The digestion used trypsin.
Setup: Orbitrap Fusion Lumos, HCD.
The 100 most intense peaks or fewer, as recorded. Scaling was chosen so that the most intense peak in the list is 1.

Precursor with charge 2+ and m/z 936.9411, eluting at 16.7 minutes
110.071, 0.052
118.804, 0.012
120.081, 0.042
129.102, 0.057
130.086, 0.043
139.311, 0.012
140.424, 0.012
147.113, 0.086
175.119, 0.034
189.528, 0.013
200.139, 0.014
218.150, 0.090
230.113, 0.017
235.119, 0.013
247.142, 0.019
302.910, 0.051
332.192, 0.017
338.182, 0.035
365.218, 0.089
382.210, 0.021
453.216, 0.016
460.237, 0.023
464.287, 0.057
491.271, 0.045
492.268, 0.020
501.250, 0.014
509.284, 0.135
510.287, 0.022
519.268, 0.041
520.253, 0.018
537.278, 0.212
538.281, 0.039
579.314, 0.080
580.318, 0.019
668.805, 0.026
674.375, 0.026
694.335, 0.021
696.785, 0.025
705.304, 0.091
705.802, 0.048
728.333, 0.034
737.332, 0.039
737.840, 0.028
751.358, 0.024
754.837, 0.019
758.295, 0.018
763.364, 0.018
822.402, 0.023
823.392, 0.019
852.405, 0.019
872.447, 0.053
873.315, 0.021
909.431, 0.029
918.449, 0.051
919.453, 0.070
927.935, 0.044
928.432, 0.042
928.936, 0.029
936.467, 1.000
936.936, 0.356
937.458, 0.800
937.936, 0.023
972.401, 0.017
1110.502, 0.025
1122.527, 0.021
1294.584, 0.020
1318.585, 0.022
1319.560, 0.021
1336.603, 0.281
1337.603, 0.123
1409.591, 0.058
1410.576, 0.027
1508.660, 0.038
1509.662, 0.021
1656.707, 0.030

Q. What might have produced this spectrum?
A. LGTQHPESNSAGN(deam)DVFAK (prob. 99%)

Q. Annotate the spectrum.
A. 936.936 [precursor 2+], 1336.603 [y(13)], 537.278 [b(5)], 509.284 [a(5)], 1337.603 [y(13) isotope], 705.304 [b(14) 2+], 218.150 [y(2)], 365.218 [y(3)], 147.113 [y(1)], 579.314 [y(5)], 1409.591 [b(14)], 129.102 [y(1)-H2O], 464.287 [y(4)], 110.071 [immonium H], 705.802 [b(14) 2+ isotope], 927.935 [precursor-H2O 2+], 130.086 [y(1)-NH3], 120.081 [immonium F], 928.432 [precursor-H2O 2+ isotope], 519.268 [b(5)-H2O], 538.281 [b(5) isotope], 737.332 [y(14) 2+], 1508.660 [b(15)], 728.333 [y(14)-H2O 2+], 909.431 [y(9)], 928.936 [precursor-H2O 2+ 2nd isotope], 668.805 [y(13) 2+], 1110.502 [y(11)], 696.785 [b(14)-NH3 2+], 751.358 [y(7)], 822.402 [y(8)], 1318.585 [y(13)-H2O], 510.287 [a(5) isotope], 1122.527 [b(11)], 382.210 [b(4)-H2O], 1319.560 [y(13)-NH3], 1509.662 [b(15) isotope], 694.335 [y(6)], 1294.584 [b(13)], 580.318 [y(5) isotope], 754.837 [b(15) 2+], 520.253 [b(5)-NH3], 763.364 [b(7)], 230.113 [internal TQ], 200.139 [y(2)-H2O], 235.119 [internal HP]